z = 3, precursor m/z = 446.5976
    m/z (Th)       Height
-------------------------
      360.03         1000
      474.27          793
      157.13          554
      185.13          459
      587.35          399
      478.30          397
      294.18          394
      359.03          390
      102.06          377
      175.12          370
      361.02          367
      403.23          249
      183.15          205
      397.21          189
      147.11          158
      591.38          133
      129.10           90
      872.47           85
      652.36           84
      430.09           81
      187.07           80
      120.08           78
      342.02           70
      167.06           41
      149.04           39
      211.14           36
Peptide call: ALAPLGEVIALDR
How sure: 99%
Modified residues: none
Calculated mass: 1336.7715 Da
Matched intensity: 60%
Backbone bonds with an ion: 7 of 12
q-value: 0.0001
Protein match: dTDP-4-dehydrorhamnose reductase (rfbD, Q88LZ2)
Position in protein: 19-31
Annotated peaks: 474.27 (y4) | 157.13 (a2) | 185.13 (b2) | 587.35 (y5) | 294.18 (y5++) | 102.06 (immonium E) | 175.12 (y1) | 403.23 (y3) | 183.15 (int(PL-CO)) | 397.21 (int(PLGE)) | 872.47 (y8) | 652.36 (b7) | 187.07 (int(GE)) | 211.14 (int(PL))

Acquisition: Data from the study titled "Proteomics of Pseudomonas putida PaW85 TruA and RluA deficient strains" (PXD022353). The sample comes from Pseudomonas putida KT2440. Sample details: strain: PaW85 (KT2440 isogenic); material: whole cells; genotype: truA deletion; medium: M9 glucose + casamino acids; time: mid-log phase. Proteins were subjected to digestion with trypsin. Tandem mass spectra were obtained on LTQ Orbitrap XL.